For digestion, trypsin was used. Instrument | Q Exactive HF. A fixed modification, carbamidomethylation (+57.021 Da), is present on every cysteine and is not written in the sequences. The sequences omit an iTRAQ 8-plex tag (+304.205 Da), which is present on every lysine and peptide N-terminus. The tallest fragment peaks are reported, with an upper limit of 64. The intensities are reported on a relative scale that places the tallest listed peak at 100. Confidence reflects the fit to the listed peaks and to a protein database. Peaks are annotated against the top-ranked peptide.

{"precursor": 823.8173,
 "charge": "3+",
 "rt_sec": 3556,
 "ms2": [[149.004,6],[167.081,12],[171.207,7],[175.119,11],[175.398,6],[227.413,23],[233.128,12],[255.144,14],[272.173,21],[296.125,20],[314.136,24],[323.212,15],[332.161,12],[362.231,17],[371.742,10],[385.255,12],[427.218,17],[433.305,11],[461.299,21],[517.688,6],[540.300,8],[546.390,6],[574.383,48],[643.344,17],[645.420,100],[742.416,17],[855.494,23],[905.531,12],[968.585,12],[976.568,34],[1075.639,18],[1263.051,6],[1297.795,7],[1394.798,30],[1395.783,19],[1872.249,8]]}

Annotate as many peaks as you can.
175.119 is y1 +R | 272.173 is y2 +P | 385.255 is y3 +I | 643.344 is y5 +EE | 742.416 is y6 +V | 855.494 is y7 +L | 968.585 is y8 +L | 1394.798 is y12 | 362.231 is b1 +G | 461.299 is b2 +V | 574.383 is b3 +L | 645.420 is b4 +A | 905.531 is b6 +PY | 976.568 is b7 +A | 1075.639 is b8 +V | 255.144 is y2-NH3 | 433.305 is a2 | 546.390 is a3 | 296.125 is int(PSE-H2O) | 314.136 is int(PSE) | 332.161 is int(APY) | 427.218 is int(PSEL) | 540.300 is int(PSELL)

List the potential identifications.
GVLAPYAVPSELLLVEEIPR
How sure: 0.90
Other contenders: none close

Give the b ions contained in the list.
b1, b2, b3, b4, b6, b7 and b8.

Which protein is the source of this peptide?
Acyl-CoA synthetase family member 3 (A0A8C2RZ23), residues 628 to 647 (other genes whose proteins hold it: 2).

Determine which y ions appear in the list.
y1, y2, y3, y5, y6, y7, y8 and y12.

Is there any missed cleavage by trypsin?
Zero missed sites.